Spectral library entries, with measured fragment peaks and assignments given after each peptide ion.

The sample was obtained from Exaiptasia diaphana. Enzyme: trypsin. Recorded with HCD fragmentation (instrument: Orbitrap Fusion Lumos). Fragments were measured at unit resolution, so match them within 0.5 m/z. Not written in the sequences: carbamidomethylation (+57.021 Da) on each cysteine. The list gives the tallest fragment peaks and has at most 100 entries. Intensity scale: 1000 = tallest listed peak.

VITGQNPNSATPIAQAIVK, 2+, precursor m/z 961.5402
picco 129.11 int. 218
picco 147.16 int. 140 (y1)
picco 159.03 int. 149
picco 175.13 int. 231
picco 176.12 int. 156
picco 185.14 int. 302 (a2)
picco 209.13 int. 187
picco 213.12 int. 254 (b2)
picco 237.17 int. 149
picco 240.15 int. 138
picco 243.13 int. 168
picco 246.19 int. 198 (y2)
picco 254.14 int. 639
picco 255.10 int. 192
picco 257.13 int. 304
picco 282.15 int. 704
picco 283.15 int. 290
picco 287.10 int. 295
picco 299.23 int. 252
picco 300.17 int. 195
picco 304.12 int. 154
picco 311.12 int. 158
picco 314.16 int. 153 (b3)
picco 365.17 int. 316
picco 366.13 int. 153
picco 375.22 int. 315
picco 384.09 int. 179
picco 401.15 int. 252
picco 410.22 int. 735
picco 411.20 int. 332
picco 427.21 int. 170
picco 428.18 int. 147
picco 430.27 int. 214 (y4)
picco 471.19 int. 158 (a5)
picco 481.23 int. 241 (b5-H2O)
picco 499.26 int. 163 (b5)
picco 538.26 int. 544
picco 539.23 int. 339
picco 542.48 int. 153
picco 558.32 int. 177 (y5)
picco 568.20 int. 161
picco 569.23 int. 522
picco 570.22 int. 272
picco 592.23 int. 169
picco 594.31 int. 235
picco 595.24 int. 158
picco 596.23 int. 216 (b6-NH3)
picco 609.20 int. 773
picco 610.23 int. 504
picco 611.25 int. 152
picco 613.29 int. 245 (b6)
picco 629.34 int. 272 (y6)
picco 655.30 int. 149 (y13++)
picco 692.39 int. 171
picco 693.35 int. 163
picco 698.22 int. 269
picco 699.25 int. 228
picco 722.32 int. 148
picco 747.44 int. 255
picco 752.32 int. 141
picco 756.43 int. 157
picco 769.33 int. 461
picco 770.25 int. 487
picco 771.25 int. 183
picco 802.58 int. 145
picco 811.21 int. 144
picco 812.10 int. 227
picco 839.47 int. 1000 (y8)
picco 840.43 int. 400 (y8 13C)
picco 868.30 int. 300
picco 869.32 int. 319
picco 940.48 int. 417 (y9)
picco 941.43 int. 225 (y9 13C)
picco 943.53 int. 156
picco 951.55 int. 243
picco 952.51 int. 449 (p-H2O++)
picco 996.37 int. 160
picco 997.38 int. 187
picco 1011.51 int. 300 (y10)
picco 1064.41 int. 145
picco 1065.40 int. 152 (b11-H2O)
picco 1066.45 int. 146
picco 1083.42 int. 575 (b11)
picco 1084.41 int. 836
picco 1085.42 int. 325
picco 1098.52 int. 340 (y11)
picco 1099.51 int. 141 (y11 13C)
picco 1198.41 int. 462
picco 1199.39 int. 759
picco 1200.34 int. 334
picco 1212.54 int. 142 (y12)
picco 1309.60 int. 974 (y13)
picco 1310.58 int. 545 (y13 13C)
picco 1311.49 int. 329
picco 1312.49 int. 550
picco 1313.49 int. 294
picco 1382.53 int. 167
picco 1383.49 int. 472
picco 1384.49 int. 171
picco 1423.61 int. 147 (y14)
ID confidence: high

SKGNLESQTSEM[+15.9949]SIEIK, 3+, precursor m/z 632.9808
picco 120.05 int. 335
picco 129.09 int. 1000 (y1-H2O)
picco 130.13 int. 286
picco 136.08 int. 399
picco 143.11 int. 398
picco 147.08 int. 482 (y1)
picco 159.07 int. 252
picco 171.04 int. 167
picco 173.10 int. 316
picco 183.10 int. 262
picco 201.11 int. 653
picco 216.11 int. 351 (b2)
picco 219.16 int. 471
picco 229.08 int. 418
picco 242.14 int. 179 (y2-H2O)
picco 244.08 int. 165
picco 247.09 int. 214
picco 258.15 int. 176
picco 260.11 int. 467 (y2)
picco 286.18 int. 205
picco 327.21 int. 164
picco 329.16 int. 197
picco 330.12 int. 295
picco 335.23 int. 491
picco 355.12 int. 436
picco 358.33 int. 206
picco 363.73 int. 458
picco 371.16 int. 178 (y3-H2O)
picco 373.15 int. 372
picco 389.15 int. 165 (y3)
picco 414.18 int. 166
picco 432.19 int. 165
picco 441.23 int. 232
picco 457.22 int. 252
picco 458.24 int. 263
picco 464.24 int. 206 (b9-H2O++)
picco 468.24 int. 249
picco 473.23 int. 178 (b9++)
picco 477.23 int. 175
picco 486.27 int. 207
picco 500.15 int. 309 (b5)
picco 501.35 int. 173
picco 527.29 int. 165 (y9++)
picco 558.23 int. 332
picco 572.30 int. 181 (y5-NH3 or b11-H2O++)
picco 578.16 int. 202
picco 580.19 int. 218
picco 589.30 int. 284 (y5)
picco 592.23 int. 175
picco 594.10 int. 167
picco 598.24 int. 170
picco 600.22 int. 209
picco 601.37 int. 185
picco 606.90 int. 443
picco 611.27 int. 185 (b6-H2O)
picco 612.23 int. 228 (b6-NH3)
picco 614.32 int. 227
picco 615.34 int. 373
picco 624.49 int. 218
picco 626.51 int. 202
picco 629.20 int. 430 (b6)
picco 630.28 int. 184 (b6 13C)
picco 662.36 int. 235
picco 669.32 int. 776
picco 670.33 int. 234
picco 672.31 int. 267
picco 680.17 int. 166
picco 698.29 int. 208 (b7-H2O or b13++)
picco 726.37 int. 605
picco 727.31 int. 255
picco 735.59 int. 191
picco 736.33 int. 431 (y6)
picco 737.20 int. 238 (y6 13C)
picco 785.33 int. 168
picco 801.33 int. 164
picco 810.22 int. 164
picco 835.70 int. 243
picco 839.31 int. 667
picco 840.30 int. 406
picco 844.27 int. 250 (b8)
picco 865.30 int. 268 (y7)
picco 866.27 int. 249
picco 888.38 int. 279
picco 890.33 int. 356
picco 891.37 int. 171
picco 945.36 int. 257 (b9)
picco 949.27 int. 245
picco 952.35 int. 615 (y8)
picco 953.32 int. 373 (y8 13C)
picco 967.27 int. 401
picco 1002.37 int. 265
picco 1019.41 int. 650
picco 1020.39 int. 269
picco 1024.32 int. 201
picco 1053.40 int. 317 (y9)
picco 1054.36 int. 174 (y9 13C)
picco 1112.35 int. 314
picco 1130.24 int. 181
picco 1155.44 int. 375
picco 1212.47 int. 408
ID confidence: high

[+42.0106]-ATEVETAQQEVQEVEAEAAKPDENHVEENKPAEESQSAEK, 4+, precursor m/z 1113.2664
picco 129.03 int. 119 (y1-H2O)
picco 197.12 int. 310
picco 200.08 int. 96
picco 201.07 int. 78
picco 213.12 int. 161
picco 214.98 int. 208 (b2)
picco 229.08 int. 114
picco 231.08 int. 227
picco 240.05 int. 100
picco 257.06 int. 66
picco 258.07 int. 160 (y2-H2O)
picco 298.18 int. 74
picco 311.07 int. 65
picco 312.10 int. 101
picco 326.09 int. 828 (b3-H2O)
picco 327.07 int. 191
picco 330.14 int. 131 (y3-NH3)
picco 340.05 int. 73
picco 344.10 int. 1000 (b3)
picco 345.10 int. 203
picco 357.12 int. 142
picco 358.06 int. 76
picco 369.10 int. 114
picco 415.20 int. 87 (a4)
picco 429.24 int. 68
picco 434.23 int. 85 (y4)
picco 440.21 int. 65
picco 441.12 int. 68
picco 443.13 int. 729 (b4)
picco 444.11 int. 239 (b4 13C)
picco 457.09 int. 92
picco 459.14 int. 102
picco 468.11 int. 118
picco 486.19 int. 75
picco 514.21 int. 65
picco 540.18 int. 67
picco 558.24 int. 83
picco 572.20 int. 180 (b5)
picco 573.14 int. 85 (b5 13C)
picco 649.27 int. 115 (y6)
picco 655.20 int. 251 (b6-H2O)
picco 656.22 int. 108 (b6-H2O 13C)
picco 657.20 int. 71
picco 673.22 int. 82 (b6)
picco 726.18 int. 237
picco 727.21 int. 124
picco 778.27 int. 130 (y7)
picco 786.26 int. 69
picco 907.11 int. 100
picco 914.27 int. 119
picco 915.26 int. 69
picco 923.32 int. 65
picco 930.36 int. 68
picco 956.48 int. 80
picco 964.04 int. 86
picco 986.54 int. 78
picco 989.50 int. 71
picco 1010.71 int. 68
picco 1025.44 int. 70
picco 1027.58 int. 135
picco 1028.57 int. 173
picco 1029.78 int. 74
picco 1032.36 int. 103 (y28+++)
picco 1057.40 int. 68 (y10-H2O)
picco 1060.70 int. 73
picco 1061.53 int. 95
picco 1069.36 int. 162
picco 1070.34 int. 68
picco 1075.28 int. 629 (y10)
picco 1076.30 int. 431 (y10 13C)
picco 1077.31 int. 113
picco 1078.29 int. 80
picco 1086.62 int. 75
picco 1096.52 int. 104
picco 1102.29 int. 109
picco 1107.89 int. 233
picco 1108.95 int. 190
picco 1125.20 int. 106
picco 1126.15 int. 87
picco 1134.11 int. 708 (y20++)
picco 1135.02 int. 312
picco 1136.05 int. 79
picco 1145.49 int. 78
picco 1151.06 int. 218 (y31+++)
picco 1152.01 int. 92
picco 1182.59 int. 65
picco 1188.27 int. 299
picco 1189.15 int. 87
picco 1193.62 int. 105
picco 1194.51 int. 94
picco 1198.21 int. 152 (y21++)
picco 1199.11 int. 128
picco 1225.13 int. 97
picco 1230.64 int. 202
picco 1231.68 int. 124
picco 1233.55 int. 97 (y22++)
picco 1234.63 int. 69
picco 1236.64 int. 73
picco 1261.13 int. 73
picco 1269.57 int. 70
ID confidence: high

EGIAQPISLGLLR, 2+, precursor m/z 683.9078
picco 120.14 int. 252
picco 129.13 int. 150
picco 130.10 int. 77
picco 136.14 int. 111
picco 143.07 int. 93
picco 147.16 int. 80
picco 159.13 int. 109 (a2)
picco 169.13 int. 56
picco 171.15 int. 53
picco 175.09 int. 102 (y1)
picco 183.13 int. 75
picco 185.15 int. 63
picco 187.13 int. 223 (b2)
picco 199.17 int. 105
picco 200.11 int. 115
picco 201.11 int. 75
picco 213.16 int. 55
picco 215.11 int. 67
picco 216.08 int. 50
picco 227.14 int. 57
picco 228.12 int. 50
picco 229.14 int. 57
picco 233.15 int. 67
picco 242.18 int. 62
picco 243.14 int. 58
picco 244.13 int. 165
picco 245.11 int. 57
picco 254.15 int. 82
picco 258.14 int. 51
picco 261.13 int. 50
picco 272.14 int. 74 (a3)
picco 282.12 int. 120 (b3-H2O)
picco 284.20 int. 66
picco 288.15 int. 86 (y2)
picco 300.14 int. 154 (b3)
picco 301.10 int. 53
picco 315.16 int. 51
picco 325.15 int. 57
picco 342.15 int. 52
picco 343.14 int. 77 (a4)
picco 353.20 int. 83 (b4-H2O)
picco 355.11 int. 50
picco 357.13 int. 65
picco 370.24 int. 49
picco 371.18 int. 91 (b4)
picco 383.17 int. 60
picco 387.14 int. 50
picco 401.20 int. 56 (y3)
picco 411.15 int. 52
picco 425.19 int. 51
picco 434.92 int. 87 (y8++)
picco 439.16 int. 50
picco 454.23 int. 58
picco 457.19 int. 65
picco 458.24 int. 77 (y4)
picco 471.17 int. 62 (a5)
picco 472.15 int. 49
picco 482.18 int. 49 (b5-NH3)
picco 489.48 int. 67
picco 490.25 int. 61
picco 499.25 int. 52 (b5)
picco 500.13 int. 56
picco 538.29 int. 62
picco 553.18 int. 53
picco 562.17 int. 49
picco 568.30 int. 56 (a6)
picco 570.30 int. 60
picco 571.28 int. 107 (y5)
picco 585.19 int. 50
picco 619.17 int. 53
picco 648.36 int. 50
picco 650.23 int. 50
picco 652.40 int. 55
picco 656.30 int. 52
picco 658.37 int. 106 (y6)
picco 659.34 int. 54 (y6 13C)
picco 665.22 int. 66
picco 666.22 int. 133
picco 667.36 int. 54
picco 674.48 int. 54
picco 675.38 int. 60
picco 766.38 int. 49
picco 771.43 int. 53 (y7)
picco 773.44 int. 49
picco 797.26 int. 57
picco 851.34 int. 51
picco 852.31 int. 62
picco 868.45 int. 1000 (y8)
picco 869.46 int. 483 (y8 13C)
picco 870.45 int. 70
picco 895.42 int. 59
picco 917.31 int. 96
picco 976.40 int. 55
picco 979.44 int. 76
picco 996.50 int. 150 (y9)
picco 997.49 int. 94 (y9 13C)
picco 1051.39 int. 52
picco 1067.51 int. 182 (y10)
picco 1068.51 int. 98 (y10 13C)
picco 1139.41 int. 50
ID confidence: high